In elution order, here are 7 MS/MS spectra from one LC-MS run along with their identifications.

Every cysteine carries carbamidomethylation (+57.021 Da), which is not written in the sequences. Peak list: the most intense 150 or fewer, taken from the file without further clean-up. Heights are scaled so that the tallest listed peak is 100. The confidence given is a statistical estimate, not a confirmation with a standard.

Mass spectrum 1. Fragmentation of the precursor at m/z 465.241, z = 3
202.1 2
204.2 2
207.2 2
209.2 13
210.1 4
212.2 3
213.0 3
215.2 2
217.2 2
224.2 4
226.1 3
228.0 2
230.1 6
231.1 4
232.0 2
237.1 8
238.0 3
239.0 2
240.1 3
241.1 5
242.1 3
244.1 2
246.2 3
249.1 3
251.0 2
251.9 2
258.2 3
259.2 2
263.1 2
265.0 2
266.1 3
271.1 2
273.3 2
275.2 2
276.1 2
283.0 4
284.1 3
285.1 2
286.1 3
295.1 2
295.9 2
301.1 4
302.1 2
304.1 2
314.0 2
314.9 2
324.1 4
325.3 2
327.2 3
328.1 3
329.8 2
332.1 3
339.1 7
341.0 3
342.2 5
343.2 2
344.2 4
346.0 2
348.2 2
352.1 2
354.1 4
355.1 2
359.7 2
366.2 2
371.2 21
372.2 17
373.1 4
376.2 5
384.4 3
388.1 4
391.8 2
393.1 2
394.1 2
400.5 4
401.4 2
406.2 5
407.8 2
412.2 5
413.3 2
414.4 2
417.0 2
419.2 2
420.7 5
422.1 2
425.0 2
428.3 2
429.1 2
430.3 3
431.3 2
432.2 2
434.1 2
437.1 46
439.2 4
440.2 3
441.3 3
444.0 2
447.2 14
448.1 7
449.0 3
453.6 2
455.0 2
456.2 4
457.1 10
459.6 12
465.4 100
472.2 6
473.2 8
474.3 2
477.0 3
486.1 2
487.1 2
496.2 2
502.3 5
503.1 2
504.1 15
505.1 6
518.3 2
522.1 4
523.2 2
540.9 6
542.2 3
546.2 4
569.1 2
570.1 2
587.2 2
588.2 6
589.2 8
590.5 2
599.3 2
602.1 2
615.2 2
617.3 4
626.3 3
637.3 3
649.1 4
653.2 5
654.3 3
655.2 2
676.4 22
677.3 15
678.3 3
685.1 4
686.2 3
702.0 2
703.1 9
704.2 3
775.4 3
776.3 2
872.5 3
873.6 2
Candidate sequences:
- QETYPVSSAQKR | 99%
Fragment ions: y8^2+ (437.1), y6 (676.4), b4-H2O (504.1), y5 (589.2), y6^2+ (339.1), b4-H2O M+1 (505.1), a2 (230.1), b2-NH3 (241.1), y4 (502.3), b3-NH3 (342.2), y7^2+ (388.1), b4 (522.1), b10^2+ (546.2), y7 (775.4), y8 (872.5), y4 M+1 (503.1)

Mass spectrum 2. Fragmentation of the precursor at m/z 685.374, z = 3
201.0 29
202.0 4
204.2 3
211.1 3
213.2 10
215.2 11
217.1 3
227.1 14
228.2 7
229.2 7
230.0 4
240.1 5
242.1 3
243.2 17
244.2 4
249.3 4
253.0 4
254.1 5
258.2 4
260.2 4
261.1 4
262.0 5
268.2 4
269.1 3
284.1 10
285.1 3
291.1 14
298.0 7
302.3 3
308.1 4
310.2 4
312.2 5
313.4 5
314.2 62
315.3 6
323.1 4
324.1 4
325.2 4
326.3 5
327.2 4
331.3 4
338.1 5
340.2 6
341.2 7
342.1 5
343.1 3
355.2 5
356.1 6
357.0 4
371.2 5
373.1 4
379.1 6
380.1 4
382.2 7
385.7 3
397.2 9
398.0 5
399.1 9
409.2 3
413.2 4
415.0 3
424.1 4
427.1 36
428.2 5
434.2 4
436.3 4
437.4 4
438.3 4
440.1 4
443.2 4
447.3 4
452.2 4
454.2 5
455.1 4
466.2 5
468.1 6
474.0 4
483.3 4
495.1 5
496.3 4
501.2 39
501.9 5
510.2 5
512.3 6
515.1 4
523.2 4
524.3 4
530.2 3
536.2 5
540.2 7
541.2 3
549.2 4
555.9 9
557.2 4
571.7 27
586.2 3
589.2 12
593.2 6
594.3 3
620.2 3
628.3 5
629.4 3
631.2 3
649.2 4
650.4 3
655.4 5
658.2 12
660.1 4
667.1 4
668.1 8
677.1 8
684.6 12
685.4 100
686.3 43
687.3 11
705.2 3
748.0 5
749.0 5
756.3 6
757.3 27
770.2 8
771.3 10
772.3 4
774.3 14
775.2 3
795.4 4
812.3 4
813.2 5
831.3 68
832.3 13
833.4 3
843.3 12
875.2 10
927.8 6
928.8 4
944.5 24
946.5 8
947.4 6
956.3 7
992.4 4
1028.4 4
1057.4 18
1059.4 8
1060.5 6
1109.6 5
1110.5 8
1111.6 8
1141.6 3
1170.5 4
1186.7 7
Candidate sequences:
- TVIVEPVGSILNGGEPHAHK | 90%
Fragment ions: b3 (314.2), b2 (201.0), y7-H2O or y15^2+ (757.3), y8 (832.3), y5 (589.2), y2 (284.1), y10 (1059.4), y9 (946.5), y10 M+1 (1060.5), y3 (355.2), b8 (795.4), b4 (413.2), y8 M+1 (833.4)

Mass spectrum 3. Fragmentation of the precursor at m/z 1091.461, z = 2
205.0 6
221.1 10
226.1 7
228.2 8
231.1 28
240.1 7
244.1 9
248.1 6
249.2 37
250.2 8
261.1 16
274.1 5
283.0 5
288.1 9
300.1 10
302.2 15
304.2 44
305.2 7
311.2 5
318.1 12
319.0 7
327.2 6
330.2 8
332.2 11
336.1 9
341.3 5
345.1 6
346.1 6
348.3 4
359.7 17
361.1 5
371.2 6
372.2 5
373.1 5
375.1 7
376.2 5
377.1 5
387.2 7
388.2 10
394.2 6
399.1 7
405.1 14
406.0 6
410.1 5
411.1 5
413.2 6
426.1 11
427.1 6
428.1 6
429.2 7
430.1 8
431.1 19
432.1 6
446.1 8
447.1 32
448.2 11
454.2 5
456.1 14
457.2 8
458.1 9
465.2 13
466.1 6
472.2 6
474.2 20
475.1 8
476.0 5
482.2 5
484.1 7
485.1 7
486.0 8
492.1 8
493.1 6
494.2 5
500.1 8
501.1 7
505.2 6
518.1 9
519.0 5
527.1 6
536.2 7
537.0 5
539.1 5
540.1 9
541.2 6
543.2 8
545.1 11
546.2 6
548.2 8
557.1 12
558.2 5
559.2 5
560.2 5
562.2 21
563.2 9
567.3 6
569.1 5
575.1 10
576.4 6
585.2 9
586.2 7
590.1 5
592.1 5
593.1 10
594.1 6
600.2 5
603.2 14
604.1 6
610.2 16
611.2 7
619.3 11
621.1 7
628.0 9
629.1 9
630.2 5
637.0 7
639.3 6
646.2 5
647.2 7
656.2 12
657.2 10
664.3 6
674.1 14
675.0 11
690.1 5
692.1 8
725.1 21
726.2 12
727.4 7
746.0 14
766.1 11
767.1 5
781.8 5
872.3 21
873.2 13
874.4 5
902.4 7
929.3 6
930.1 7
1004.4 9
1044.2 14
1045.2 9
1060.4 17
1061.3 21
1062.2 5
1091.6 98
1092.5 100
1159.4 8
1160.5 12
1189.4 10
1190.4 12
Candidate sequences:
- GVM(+15.99)TSEAPGFEGMFYDDANK | 99%
Fragment ions: y4 (447.1), y5 (562.2), y7 (872.3), y6 (725.1), b5-H2O (474.2), y9 (1060.4), y2 (261.1), b6-H2O (603.2), y13^2+ (746.0), b4 (405.1), y7 M+1 (873.2), y6 M+1 (726.2), y3 (332.2), y4 M+1 (448.2), y5-NH3 (545.1), y10 (1189.4), y5 M+1 (563.2), y2-NH3 (244.1), b5 (492.1), y4-NH3 (430.1), b5-H2O M+1 (475.1), b4-H2O (387.2), a7 (664.3), b6-H2O M+1 (604.1)

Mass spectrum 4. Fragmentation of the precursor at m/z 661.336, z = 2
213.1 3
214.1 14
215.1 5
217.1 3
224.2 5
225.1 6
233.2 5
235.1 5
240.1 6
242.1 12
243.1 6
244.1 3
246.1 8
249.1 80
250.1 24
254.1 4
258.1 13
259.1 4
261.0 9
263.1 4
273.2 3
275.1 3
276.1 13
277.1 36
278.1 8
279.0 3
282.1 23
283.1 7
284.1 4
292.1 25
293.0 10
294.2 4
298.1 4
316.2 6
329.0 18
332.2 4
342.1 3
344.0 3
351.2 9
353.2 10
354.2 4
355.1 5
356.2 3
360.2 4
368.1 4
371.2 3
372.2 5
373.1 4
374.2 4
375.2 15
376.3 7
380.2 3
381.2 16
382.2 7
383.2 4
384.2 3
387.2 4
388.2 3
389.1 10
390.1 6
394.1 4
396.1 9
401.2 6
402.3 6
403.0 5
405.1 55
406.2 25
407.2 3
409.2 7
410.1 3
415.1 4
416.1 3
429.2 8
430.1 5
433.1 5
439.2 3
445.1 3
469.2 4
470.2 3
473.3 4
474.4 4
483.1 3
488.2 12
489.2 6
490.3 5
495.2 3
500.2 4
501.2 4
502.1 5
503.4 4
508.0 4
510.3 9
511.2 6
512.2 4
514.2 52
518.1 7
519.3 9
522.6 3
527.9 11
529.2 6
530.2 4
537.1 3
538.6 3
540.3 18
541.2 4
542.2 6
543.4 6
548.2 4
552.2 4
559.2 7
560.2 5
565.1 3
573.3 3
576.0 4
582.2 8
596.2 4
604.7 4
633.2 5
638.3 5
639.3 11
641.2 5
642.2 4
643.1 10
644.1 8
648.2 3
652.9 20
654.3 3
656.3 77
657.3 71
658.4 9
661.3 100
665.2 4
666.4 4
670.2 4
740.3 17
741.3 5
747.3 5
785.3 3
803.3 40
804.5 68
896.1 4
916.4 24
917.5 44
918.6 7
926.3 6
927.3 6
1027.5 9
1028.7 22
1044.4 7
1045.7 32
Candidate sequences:
- (-17.03)-QVANWTVMYVK | 90%
Fragment ions: b3 (282.1), y4 (540.3), y6 (740.3), y5 (639.3), b4 (396.1), b5 (582.2), y2 (246.1), y3 (409.2), y6 M+1 (741.3), y4 M+1 (541.2), a4 (368.1), a3 (254.1)

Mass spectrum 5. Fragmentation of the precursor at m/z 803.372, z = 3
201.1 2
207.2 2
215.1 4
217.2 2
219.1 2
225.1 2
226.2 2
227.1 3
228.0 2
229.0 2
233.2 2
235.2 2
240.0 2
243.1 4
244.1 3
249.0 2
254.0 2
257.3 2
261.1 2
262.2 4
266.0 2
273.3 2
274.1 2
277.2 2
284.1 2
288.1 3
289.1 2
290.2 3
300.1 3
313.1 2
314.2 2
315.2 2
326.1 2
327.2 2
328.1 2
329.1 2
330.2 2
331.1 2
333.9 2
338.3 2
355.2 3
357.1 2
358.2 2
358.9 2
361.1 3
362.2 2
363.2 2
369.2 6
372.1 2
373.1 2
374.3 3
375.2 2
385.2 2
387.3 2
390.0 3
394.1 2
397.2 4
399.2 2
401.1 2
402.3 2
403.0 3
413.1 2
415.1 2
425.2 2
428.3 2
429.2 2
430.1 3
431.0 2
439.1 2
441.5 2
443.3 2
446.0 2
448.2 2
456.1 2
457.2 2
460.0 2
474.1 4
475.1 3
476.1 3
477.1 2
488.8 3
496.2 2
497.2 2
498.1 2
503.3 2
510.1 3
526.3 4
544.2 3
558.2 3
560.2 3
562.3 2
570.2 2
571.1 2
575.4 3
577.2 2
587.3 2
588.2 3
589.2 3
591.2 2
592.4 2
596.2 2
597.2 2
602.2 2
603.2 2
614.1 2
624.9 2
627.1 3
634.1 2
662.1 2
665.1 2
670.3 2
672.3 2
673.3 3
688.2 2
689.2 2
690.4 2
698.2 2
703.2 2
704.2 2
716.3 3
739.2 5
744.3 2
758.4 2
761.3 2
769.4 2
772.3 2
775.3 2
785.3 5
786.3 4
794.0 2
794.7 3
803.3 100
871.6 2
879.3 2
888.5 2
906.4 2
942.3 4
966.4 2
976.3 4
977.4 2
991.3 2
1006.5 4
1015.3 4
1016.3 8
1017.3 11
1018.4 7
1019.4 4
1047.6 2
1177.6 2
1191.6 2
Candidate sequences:
- (-17.03)-QTALEAYEHQDYPFEELVDK | 99%
Fragment ions: y15^2+ (942.3), y2 (262.2), b4 (397.2), y8 (976.3), b5 (526.3), y4 (474.1), y16^2+ (1006.5), y3 (361.1), y7 (879.3), y5 (603.2), b3 (284.1), y14^2+ (906.4), y8 M+1 (977.4)

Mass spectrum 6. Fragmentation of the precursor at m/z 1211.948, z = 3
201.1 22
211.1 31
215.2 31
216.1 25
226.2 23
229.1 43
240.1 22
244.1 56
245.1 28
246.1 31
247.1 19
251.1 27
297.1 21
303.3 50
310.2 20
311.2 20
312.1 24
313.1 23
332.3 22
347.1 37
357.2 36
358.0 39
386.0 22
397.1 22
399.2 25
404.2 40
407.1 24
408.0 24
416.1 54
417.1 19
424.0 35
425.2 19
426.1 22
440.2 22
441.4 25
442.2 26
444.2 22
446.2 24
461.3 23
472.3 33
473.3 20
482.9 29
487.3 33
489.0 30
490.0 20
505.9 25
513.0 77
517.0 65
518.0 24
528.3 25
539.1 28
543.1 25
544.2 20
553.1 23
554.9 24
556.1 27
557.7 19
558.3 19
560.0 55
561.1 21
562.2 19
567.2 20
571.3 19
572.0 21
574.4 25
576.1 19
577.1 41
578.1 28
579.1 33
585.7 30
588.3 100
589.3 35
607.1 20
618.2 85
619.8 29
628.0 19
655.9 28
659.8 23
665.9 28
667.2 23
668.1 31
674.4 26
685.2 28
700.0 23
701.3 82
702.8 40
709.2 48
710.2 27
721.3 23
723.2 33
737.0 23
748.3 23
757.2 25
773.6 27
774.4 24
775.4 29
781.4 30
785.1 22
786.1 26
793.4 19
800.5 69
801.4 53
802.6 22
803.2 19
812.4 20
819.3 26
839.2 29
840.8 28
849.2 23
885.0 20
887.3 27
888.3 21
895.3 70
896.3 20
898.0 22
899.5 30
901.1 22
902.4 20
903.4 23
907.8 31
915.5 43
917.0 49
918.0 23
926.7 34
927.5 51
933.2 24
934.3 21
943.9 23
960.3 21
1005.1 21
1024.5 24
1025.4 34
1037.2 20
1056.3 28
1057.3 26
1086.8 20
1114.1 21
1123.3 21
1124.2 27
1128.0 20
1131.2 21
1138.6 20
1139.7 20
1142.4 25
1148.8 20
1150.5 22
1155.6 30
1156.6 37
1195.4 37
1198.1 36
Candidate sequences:
- NEITHADFQVVNMSEDIEVEVPIHLTGEAIGVK | 99%
Fragment ions: b2 (244.1), y4 (416.1), y3 (303.3), b3 (357.2), y5 (487.3), y2 (246.1), b10 (1155.6), y8 (774.4), y10 or y19^2+ (1024.5), b4-H2O (440.2), y18^2+ (960.3), b18^2+ (1037.2), y4 M+1 (417.1)

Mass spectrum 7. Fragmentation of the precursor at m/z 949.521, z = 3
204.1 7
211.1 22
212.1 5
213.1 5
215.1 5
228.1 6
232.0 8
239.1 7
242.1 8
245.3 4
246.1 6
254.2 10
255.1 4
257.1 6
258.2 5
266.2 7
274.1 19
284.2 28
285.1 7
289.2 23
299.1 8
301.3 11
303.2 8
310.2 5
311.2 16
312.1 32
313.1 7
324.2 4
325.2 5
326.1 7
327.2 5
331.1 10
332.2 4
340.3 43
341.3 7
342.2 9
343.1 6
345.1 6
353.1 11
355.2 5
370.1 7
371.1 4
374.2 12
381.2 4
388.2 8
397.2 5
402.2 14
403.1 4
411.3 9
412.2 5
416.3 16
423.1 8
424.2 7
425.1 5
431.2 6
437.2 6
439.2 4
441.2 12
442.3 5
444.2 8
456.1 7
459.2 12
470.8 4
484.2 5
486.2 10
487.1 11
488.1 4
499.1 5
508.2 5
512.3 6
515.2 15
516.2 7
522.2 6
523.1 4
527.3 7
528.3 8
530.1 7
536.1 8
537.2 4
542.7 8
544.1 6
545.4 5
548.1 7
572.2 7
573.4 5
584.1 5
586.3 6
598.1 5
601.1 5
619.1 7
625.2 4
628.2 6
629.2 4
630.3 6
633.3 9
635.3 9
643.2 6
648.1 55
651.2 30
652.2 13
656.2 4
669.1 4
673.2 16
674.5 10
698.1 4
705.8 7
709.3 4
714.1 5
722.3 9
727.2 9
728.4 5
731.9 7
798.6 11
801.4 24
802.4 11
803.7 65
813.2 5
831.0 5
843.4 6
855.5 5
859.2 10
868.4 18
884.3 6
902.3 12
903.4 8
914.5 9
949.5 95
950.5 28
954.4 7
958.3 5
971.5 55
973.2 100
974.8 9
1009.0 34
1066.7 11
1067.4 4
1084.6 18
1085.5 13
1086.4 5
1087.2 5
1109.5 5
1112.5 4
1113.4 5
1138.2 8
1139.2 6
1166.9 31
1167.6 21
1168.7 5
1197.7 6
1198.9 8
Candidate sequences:
- GILCAGGSDAPIEPVDPLLGIQSAVLRK | 99%
Fragment ions: y18^2+ (973.2), y15^2+ (803.7), y9 (971.5), y12^2+ (648.1), y19^2+ (1009.0), y23^2+ or b24^2+ (1166.9), b3 (284.2), y7 (801.4), y10 (1084.6), y16^2+ (868.4), y3 (416.3), y6 (673.2), b5 or y4 (515.2), y10 M+1 (1085.5), b10 (902.3), y7 M+1 (802.4), y8 (914.5), y2 (303.2), b4 (444.2), b10 M+1 (903.4), b3-H2O (266.2), b6 (572.2), y5 (586.3), b10-H2O (884.3), y11 (1197.7), b12 (1112.5)

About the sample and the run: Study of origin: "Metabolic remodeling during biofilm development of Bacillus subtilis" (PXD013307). The sample analysed here came from Bacillus subtilis subsp. subtilis NCIB 3610 = ATCC 6051 = DSM 10. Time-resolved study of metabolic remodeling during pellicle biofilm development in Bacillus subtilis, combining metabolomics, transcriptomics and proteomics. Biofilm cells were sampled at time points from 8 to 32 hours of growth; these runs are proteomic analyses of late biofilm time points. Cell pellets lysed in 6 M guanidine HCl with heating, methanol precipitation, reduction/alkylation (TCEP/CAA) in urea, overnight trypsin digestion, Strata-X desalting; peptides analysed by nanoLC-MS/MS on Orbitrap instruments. Conditions of this sample: strain: NCIB 3610; material: pellicle biofilm cells; time: 32 h. The enzyme used for digestion was trypsin. Fragmentation method: HCD. Fragment masses are of low resolution, good to about 0.5 m/z.